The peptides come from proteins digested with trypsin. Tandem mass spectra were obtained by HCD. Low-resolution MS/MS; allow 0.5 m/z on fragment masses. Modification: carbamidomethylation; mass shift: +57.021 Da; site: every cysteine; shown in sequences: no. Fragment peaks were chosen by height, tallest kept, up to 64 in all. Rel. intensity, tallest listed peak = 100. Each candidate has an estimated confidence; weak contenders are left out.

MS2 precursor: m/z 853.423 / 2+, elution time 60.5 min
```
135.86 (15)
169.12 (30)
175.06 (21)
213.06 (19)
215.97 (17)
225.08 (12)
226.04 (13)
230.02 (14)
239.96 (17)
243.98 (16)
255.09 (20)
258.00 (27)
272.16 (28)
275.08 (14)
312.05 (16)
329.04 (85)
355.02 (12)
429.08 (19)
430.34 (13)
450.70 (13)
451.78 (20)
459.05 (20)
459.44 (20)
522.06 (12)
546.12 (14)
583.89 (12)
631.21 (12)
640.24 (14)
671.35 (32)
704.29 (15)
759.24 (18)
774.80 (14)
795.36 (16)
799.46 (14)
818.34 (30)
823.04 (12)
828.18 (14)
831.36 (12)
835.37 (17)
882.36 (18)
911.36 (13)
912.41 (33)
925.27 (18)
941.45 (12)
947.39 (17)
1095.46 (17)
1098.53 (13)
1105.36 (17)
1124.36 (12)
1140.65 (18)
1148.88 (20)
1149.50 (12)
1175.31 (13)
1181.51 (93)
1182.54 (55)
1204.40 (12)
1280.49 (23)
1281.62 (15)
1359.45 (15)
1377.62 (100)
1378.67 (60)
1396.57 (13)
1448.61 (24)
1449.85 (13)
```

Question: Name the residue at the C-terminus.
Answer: Arginine (R).

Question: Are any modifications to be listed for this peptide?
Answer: None.

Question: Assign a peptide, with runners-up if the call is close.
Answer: CPAPVSFENGVYIPR 99%

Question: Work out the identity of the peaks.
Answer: 135.86 immonium Y, 175.06 y1, 230.02 a2, 239.96 b2-H2O, 255.09 y2-NH3, 258.00 b2, 272.16 y2, 329.04 b3, 704.29 y6, 759.24 b7, 818.34 y7, 947.39 y8, 1181.51 y10, 1182.54 y10 iso1, 1280.49 y11, 1281.62 y11 iso1, 1377.62 y12, 1378.67 y12 iso1, 1448.61 y13

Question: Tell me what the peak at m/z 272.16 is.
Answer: At m/z 272.16 the ion is y2, which denotes the last 2 residues (PR), charge 1+.

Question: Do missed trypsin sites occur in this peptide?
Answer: No.